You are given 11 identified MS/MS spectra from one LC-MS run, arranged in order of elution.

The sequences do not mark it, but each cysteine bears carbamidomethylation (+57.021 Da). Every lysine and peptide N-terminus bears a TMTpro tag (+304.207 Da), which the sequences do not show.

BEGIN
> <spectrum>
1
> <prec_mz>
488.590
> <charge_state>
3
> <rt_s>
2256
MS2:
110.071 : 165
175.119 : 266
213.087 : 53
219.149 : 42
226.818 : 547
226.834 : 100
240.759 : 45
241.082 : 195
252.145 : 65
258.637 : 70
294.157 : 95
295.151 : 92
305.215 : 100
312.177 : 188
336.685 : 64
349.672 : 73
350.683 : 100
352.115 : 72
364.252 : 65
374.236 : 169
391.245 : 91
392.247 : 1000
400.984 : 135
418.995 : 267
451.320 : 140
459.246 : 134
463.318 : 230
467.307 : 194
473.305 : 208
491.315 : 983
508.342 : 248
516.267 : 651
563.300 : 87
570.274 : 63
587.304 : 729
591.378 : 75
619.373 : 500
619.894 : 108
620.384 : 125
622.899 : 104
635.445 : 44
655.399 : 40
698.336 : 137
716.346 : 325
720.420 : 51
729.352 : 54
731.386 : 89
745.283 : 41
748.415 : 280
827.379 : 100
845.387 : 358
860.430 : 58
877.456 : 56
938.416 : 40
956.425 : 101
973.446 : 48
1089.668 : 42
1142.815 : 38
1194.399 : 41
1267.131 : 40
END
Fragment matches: 392.247: b1; 491.315: b2; 587.304: y5; 516.267: y4; 619.373: b3; 845.387: y7; 716.346: y6; 748.415: b4; 175.119: y1; 463.318: a2; 473.305: b2-H2O; 312.177: y2; 110.071: imm H; 698.336: y6-H2O; 459.246: y3; 956.425: y8-NH3; 305.215: intact tag; 827.379: y7-H2O; 294.157: y5^2; 295.151: y2-NH3; 731.386: b4-NH3; 591.378: a3; 349.672: y6-H2O^2; 258.637: y4^2; 364.252: a1; 570.274: y5-NH3; 860.430: b5-NH3; 877.456: b5; 720.420: a4; 973.446: y8
Likeliest peptide: SVQEEAGFHR
Est. probability: 99%
Chemical formula: C57[13C]7H99N17[15N]2O20; Calculated mass: 1462.7489 Da

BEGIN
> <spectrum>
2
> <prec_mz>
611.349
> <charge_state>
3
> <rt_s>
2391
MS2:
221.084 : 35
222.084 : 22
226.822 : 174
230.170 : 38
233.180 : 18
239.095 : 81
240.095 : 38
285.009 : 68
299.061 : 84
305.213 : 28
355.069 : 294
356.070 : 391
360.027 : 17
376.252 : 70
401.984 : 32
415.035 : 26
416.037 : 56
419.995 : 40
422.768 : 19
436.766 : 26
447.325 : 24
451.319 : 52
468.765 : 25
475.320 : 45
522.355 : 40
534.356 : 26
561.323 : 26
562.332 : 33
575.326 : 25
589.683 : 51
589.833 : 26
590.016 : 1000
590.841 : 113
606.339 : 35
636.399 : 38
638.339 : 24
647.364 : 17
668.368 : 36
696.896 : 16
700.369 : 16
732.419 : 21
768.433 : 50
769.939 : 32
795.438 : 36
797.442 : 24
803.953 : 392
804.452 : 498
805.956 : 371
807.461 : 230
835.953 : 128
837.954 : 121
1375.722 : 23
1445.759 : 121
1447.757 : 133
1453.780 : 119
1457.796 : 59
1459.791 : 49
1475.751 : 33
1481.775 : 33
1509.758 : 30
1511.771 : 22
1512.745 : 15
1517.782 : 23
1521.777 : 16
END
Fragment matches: 590.016: parent-CH4SO^3; 376.252: b1; 451.319: y1; 475.320: b2; 522.355: y2; 636.399: y3; 562.332: y7^2; 305.213: intact tag; 534.356: a3; 468.765: b6^2; 447.325: a2
Likeliest peptide: AVSM(ox)ARPYNAK
Est. probability: 90%
Chemical formula: C68[13C]14H136N18[15N]4O22S; Calculated mass: 1831.0271 Da

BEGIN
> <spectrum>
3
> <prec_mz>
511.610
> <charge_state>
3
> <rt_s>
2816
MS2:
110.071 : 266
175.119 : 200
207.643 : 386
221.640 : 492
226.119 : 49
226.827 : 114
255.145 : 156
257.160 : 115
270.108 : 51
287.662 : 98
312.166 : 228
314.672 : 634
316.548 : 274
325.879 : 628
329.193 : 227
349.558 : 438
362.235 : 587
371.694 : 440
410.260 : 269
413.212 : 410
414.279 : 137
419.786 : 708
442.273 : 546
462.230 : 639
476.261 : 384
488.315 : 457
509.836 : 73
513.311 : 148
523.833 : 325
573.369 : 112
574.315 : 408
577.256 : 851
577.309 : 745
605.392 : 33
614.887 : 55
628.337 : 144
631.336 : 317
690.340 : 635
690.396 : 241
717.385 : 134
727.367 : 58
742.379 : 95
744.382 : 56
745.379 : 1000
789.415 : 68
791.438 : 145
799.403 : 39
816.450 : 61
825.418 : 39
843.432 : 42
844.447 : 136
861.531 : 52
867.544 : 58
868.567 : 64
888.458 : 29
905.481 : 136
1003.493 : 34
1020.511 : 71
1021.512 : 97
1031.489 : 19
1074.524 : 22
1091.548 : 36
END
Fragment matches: 577.309: y5; 314.672: b3^2; 442.273: b1; 221.640: b1^2; 371.694: b4^2; 413.212: b5-H2O^2; 476.261: y4; 631.336: b9^2; 110.071: imm H; 690.396: y6; 312.166: y3-NH3; 329.193: y3; 175.119: y1; 255.145: y2-NH3; 513.311: b2; 791.438: y7; 628.337: b3; 414.279: a1; 905.481: y8; 257.160: b2^2; 742.379: b4; 1020.511: y9; 843.432: b5; 825.418: b5-H2O; 1091.548: y10; 1003.493: y9-NH3; 888.458: y8-NH3; 1074.524: y10-NH3
Likeliest peptide: HADNTLTFGPR
Est. probability: 99%
Chemical formula: C61[13C]7H106N18[15N]2O20; Calculated mass: 1531.8068 Da

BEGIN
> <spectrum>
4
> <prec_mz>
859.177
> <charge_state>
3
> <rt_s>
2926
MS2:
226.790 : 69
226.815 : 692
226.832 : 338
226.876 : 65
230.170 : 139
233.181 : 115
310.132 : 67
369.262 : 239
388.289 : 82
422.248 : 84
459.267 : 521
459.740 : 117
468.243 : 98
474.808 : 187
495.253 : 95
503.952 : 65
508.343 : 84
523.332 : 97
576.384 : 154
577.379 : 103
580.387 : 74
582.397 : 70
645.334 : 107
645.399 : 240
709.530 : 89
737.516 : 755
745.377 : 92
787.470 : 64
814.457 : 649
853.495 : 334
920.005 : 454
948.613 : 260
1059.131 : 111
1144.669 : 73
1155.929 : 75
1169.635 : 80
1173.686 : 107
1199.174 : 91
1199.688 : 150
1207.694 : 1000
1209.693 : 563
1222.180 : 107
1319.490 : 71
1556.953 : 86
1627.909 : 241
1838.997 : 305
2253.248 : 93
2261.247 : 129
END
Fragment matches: 737.516: b1; 814.457: y12^2; 459.267: y4; 920.005: y14^2; 853.495: parent-NH3^3; 1838.997: y14; 948.613: b3; 1627.909: y12; 369.262: b1^2; 474.808: b3^2; 1059.131: b11^2; 645.334: y6; 523.332: b4^2; 1144.669: b13^2
Likeliest peptide: KPNPPIKNEADNGLR
Est. probability: 90%
Chemical formula: C95[13C]21H194N26[15N]6O32; Calculated mass: 2574.5064 Da

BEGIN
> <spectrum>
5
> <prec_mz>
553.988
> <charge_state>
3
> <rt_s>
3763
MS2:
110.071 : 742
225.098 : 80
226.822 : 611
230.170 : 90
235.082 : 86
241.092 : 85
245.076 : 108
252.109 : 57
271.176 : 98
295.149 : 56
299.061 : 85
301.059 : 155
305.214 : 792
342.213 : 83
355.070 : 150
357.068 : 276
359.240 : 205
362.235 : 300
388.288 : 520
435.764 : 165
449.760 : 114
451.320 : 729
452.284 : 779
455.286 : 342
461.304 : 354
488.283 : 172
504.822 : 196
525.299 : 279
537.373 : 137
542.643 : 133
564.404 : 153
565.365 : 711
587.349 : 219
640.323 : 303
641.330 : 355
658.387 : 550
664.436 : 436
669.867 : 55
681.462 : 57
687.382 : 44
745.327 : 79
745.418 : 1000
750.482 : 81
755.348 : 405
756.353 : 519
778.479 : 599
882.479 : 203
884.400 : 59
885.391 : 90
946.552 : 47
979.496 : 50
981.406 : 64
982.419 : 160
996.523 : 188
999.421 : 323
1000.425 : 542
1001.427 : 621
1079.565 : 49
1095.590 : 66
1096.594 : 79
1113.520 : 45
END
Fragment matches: 745.418: y7; 305.214: intact tag; 452.284: b1; 110.071: imm H; 565.365: b2; 778.479: b4; 658.387: y6; 664.436: b3; 587.349: y5; 359.240: y3; 882.479: y8; 996.523: y9; 488.283: y4; 537.373: a2; 449.760: b5-NH3^2; 271.176: y2-NH3; 342.213: y3-NH3; 750.482: a4; 1096.594: y10 13C; 1095.590: y10; 979.496: y9-NH3
Likeliest peptide: FIVNHSAVEALR
Est. probability: 99%
Chemical formula: C69[13C]7H123N19[15N]2O20; Calculated mass: 1658.9429 Da

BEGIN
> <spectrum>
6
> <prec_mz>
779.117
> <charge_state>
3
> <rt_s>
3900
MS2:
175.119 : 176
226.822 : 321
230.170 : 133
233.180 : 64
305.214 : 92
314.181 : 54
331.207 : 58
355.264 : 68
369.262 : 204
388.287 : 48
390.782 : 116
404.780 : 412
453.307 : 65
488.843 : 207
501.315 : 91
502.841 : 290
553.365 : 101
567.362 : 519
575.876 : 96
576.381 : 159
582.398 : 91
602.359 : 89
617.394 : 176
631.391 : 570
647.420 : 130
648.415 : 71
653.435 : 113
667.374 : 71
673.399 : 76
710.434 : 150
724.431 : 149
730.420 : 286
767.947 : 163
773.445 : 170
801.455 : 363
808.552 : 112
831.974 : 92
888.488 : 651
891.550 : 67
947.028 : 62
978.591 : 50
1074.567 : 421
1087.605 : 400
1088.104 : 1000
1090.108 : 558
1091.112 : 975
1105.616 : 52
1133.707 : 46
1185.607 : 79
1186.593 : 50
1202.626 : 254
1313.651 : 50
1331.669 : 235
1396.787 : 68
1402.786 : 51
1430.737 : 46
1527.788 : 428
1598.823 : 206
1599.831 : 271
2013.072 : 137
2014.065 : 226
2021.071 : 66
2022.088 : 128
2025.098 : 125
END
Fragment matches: 888.488: y10; 631.391: b6^2; 567.362: b5^2; 1527.788: y15; 1074.567: y11; 404.780: b2^2; 801.455: y9; 502.841: b4^2; 730.420: y8; 1599.831: y16 13C; 1202.626: y12; 1331.669: y13; 1598.823: y16; 369.262: b1^2; 175.119: y1; 773.445: parent-NH3^3; 767.947: b8^2; 724.431: b7^2; 808.552: b2; 305.214: intact tag; 831.974: b10^2; 501.315: y5; 602.359: y6; 1185.607: y12-NH3; 673.399: y7; 453.307: b3^2; 331.207: y3; 314.181: y3-NH3; 1313.651: y13-H2O; 1430.737: y14; 1133.707: b5
Likeliest peptide: KAPVEQWSAGATGLGVR
Est. probability: 99%
Chemical formula: C92[13C]14H173N25[15N]4O29; Calculated mass: 2334.3305 Da

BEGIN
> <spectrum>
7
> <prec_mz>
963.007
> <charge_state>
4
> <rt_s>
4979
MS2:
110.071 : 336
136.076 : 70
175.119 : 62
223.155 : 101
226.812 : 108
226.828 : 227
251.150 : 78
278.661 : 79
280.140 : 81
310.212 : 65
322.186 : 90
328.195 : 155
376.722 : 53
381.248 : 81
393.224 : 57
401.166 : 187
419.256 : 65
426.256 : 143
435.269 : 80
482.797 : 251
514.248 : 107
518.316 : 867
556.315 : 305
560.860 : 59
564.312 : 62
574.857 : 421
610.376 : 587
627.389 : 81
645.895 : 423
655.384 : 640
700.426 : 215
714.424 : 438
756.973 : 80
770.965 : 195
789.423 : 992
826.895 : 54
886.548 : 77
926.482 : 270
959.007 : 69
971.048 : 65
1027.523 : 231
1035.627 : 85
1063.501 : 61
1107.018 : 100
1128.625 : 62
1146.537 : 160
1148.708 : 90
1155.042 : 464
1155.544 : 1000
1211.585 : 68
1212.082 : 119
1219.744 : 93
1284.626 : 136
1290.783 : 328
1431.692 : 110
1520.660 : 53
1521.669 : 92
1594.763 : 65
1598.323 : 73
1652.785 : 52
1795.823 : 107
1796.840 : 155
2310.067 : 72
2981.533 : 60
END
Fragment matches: 1155.544: y20^2 13C; 789.423: y6; 518.316: b7^2; 655.384: b3; 610.376: b9^2; 1155.042: y20^2; 714.424: b11^2; 645.895: b10^2; 574.857: b8^2; 110.071: imm H; 1290.783: b10; 556.315: b2; 926.482: y7; 482.797: b6^2; 1027.523: y8; 770.965: b12^2; 401.166: internal PSSE; 1146.537: y20-NH3^2; 328.195: b3^2; 1796.840: y15 13C; 426.256: b5^2; 1284.626: y10; 1212.082: y21^2 13C; 1431.692: y11; 514.248: internal PSSEI; 1795.823: y15; 223.155: internal HI-CO; 1219.744: b9; 322.186: y2; 1148.708: b8; 1035.627: b7; 280.140: internal AAH; 627.389: a3; 381.248: internal PVLA; 435.269: y3; 278.661: b2^2; 251.150: internal HI; 136.076: imm Y; 1211.585: y21^2; 419.256: b1; 310.212: internal PVL; 1594.763: y12; 971.048: b16^2; 564.312: y4; 175.119: y1; 393.224: internal IAAH; 376.722: b4^2
Likeliest peptide: NHVPVLAIAAHIPSSEIGSGYFQETHPQELFR
Est. probability: 99%
Chemical formula: C169[13C]7H267N45[15N]2O50; Calculated mass: 3847.9970 Da

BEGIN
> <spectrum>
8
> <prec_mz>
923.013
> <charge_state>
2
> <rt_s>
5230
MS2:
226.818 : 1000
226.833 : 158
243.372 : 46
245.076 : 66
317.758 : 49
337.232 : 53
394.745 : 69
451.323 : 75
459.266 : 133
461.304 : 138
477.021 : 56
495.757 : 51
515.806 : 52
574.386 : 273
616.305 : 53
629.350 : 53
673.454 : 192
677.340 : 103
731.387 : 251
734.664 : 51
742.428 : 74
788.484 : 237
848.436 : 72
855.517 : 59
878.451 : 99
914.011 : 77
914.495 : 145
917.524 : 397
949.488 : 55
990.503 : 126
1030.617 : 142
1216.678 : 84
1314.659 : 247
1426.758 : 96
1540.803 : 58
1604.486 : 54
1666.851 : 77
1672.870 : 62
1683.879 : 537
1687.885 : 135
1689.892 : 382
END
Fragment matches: 914.495: parent-NH3^2; 990.503: b6; 677.340: b3; 1426.758: y12; 1216.678: b8; 914.011: parent-H2O^2; 742.428: y6; 855.517: y7; 1540.803: b11-NH3; 629.350: y5
Likeliest peptide: NEEALELLFGHLR
Est. probability: 90%
Chemical formula: C77[13C]7H134N20[15N]2O24; Calculated mass: 1844.0117 Da
Probable second peptide in the scan: GVIVDELVSTAPNAM(ox)AFPSMQIR [z=3] - 461.304: b2; 574.386: b3; 673.454: b4; 731.387: y6; 788.484: b5; 878.451: y7; 917.524: b6; 949.488: y8

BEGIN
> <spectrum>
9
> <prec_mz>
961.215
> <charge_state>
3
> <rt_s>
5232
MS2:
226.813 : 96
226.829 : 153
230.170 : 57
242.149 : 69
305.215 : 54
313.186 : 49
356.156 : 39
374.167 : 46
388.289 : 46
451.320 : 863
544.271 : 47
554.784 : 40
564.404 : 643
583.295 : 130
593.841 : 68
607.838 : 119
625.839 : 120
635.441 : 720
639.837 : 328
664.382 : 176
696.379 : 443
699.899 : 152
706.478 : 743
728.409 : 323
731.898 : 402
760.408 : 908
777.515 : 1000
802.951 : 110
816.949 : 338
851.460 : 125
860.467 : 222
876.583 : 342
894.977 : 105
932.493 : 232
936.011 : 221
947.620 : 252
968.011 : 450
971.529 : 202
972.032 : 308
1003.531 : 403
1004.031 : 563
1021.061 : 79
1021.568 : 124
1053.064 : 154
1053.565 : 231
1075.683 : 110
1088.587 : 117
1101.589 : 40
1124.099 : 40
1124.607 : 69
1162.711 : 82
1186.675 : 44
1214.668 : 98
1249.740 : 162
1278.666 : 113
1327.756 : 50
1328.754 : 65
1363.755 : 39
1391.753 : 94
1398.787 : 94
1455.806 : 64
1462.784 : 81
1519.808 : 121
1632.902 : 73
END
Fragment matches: 777.515: y5; 760.408: b11^2; 451.320: y1; 706.478: y4; 635.441: y3; 564.404: y2; 1004.031: b17^2 13C; 968.011: b16^2; 696.379: b9^2; 1003.531: b17^2; 731.898: b10^2; 876.583: y6; 816.949: b12^2; 639.837: b8^2; 947.620: y7; 932.493: b15^2; 1053.565: b18^2 13C; 860.467: b13^2; 1249.740: y11; 1053.064: b18^2; 583.295: b7^2; 851.460: b13-H2O^2; 1519.808: b11; 1088.587: b19^2; 1278.666: b8; 1075.683: y9; 894.977: b14-H2O^2; 1214.668: b8-CH4SO; 1391.753: b9; 1398.787: b10-CH4SO; 1162.711: y10; 1462.784: b10; 1632.902: b12; 1124.607: b20^2 13C; 242.149: internal LAG; 1328.754: b9-CH4SO 13C; 1455.806: b11-CH4SO; 305.215: intact tag; 1327.756: b9-CH4SO; 313.186: internal AAVA; 1124.099: b20^2; 1101.589: b7-CH4SO; 554.784: b6^2; 1363.755: a9
Likeliest peptide: RLM(ox)EEEGILAGISSGAAVAAALK
Est. probability: 99%
Chemical formula: C113[13C]14H219N29[15N]4O39S; Calculated mass: 2880.6240 Da

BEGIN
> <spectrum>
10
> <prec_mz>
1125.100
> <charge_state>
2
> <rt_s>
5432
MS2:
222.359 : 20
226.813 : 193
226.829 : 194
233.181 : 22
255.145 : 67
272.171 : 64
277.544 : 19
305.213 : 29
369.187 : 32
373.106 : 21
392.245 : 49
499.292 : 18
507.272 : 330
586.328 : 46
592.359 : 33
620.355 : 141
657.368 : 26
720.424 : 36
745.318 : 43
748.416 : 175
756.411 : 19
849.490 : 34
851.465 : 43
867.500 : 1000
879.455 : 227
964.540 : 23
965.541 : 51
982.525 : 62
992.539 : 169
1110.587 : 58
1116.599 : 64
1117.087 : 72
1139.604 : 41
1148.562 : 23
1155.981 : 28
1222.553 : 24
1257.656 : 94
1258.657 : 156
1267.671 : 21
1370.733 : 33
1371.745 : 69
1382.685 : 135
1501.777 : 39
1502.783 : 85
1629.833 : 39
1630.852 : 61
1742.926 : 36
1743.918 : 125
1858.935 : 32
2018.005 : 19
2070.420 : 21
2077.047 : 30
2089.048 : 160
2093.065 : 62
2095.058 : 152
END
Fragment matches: 867.500: y8; 507.272: b2; 879.455: b5; 748.416: b4; 992.539: b6; 620.355: b3; 1382.685: b9; 1257.656: y11; 255.145: y2-NH3; 272.171: y2; 982.525: y9; 1110.587: y10; 392.245: b1; 586.328: y5; 1139.604: b7; 1629.833: y14; 1501.777: y13; 1742.926: y15; 720.424: a4; 849.490: y8-H2O; 1370.733: y12; 592.359: a3; 369.187: y3-NH3; 305.213: intact tag; 657.368: y6; 964.540: a6; 1267.671: b8; 499.292: y4
Likeliest peptide: SDIQMIFQDPLASLNPR
Est. probability: 99%
Chemical formula: C93[13C]7H162N24[15N]2O30S; Calculated mass: 2248.1846 Da

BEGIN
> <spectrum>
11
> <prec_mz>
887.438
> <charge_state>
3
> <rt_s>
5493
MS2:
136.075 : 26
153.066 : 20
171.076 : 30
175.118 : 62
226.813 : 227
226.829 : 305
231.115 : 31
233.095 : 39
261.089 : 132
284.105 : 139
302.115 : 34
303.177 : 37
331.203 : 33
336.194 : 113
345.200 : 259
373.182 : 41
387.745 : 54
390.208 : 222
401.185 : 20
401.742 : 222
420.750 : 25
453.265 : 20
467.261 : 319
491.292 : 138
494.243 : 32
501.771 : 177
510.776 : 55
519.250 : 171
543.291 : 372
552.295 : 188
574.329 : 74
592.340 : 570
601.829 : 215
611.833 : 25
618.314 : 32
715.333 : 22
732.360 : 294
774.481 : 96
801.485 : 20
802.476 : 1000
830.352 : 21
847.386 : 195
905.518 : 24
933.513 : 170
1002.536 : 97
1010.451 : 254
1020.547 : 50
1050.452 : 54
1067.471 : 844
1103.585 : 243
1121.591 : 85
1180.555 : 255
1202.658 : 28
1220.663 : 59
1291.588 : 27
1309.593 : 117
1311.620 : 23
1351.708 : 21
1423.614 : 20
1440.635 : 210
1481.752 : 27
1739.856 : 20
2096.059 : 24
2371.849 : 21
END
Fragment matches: 802.476: b4; 1067.471: y9; 592.340: b2; 732.360: y6; 1180.555: y10; 1010.451: y8; 1103.585: b7-H2O; 390.208: y3; 1440.635: y12; 847.386: y7; 519.250: y4; 933.513: b5; 491.292: b1; 261.089: internal ME; 1309.593: y11; 1002.536: b6-H2O; 774.481: a4; 1121.591: b7; 574.329: b2-H2O; 175.118: y1; 1220.663: b8; 1050.452: y9-NH3; 1020.547: b6; 373.182: y3-NH3; 233.095: internal ME-CO; 303.177: y2; 618.314: y5; 231.115: internal VM; 1202.658: b8-H2O; 1291.588: y11-H2O; 136.075: imm Y; 905.518: a5; 715.333: y6-NH3; 1351.708: b9; 1423.614: y12-NH3
Likeliest peptide: WTPIMSTVMEIGYDNVESQR
Est. probability: 99%
Chemical formula: C110[13C]7H183N27[15N]2O37S2; Calculated mass: 2659.2947 Da

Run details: The protease used was trypsin. Which instrument? Orbitrap Fusion Lumos.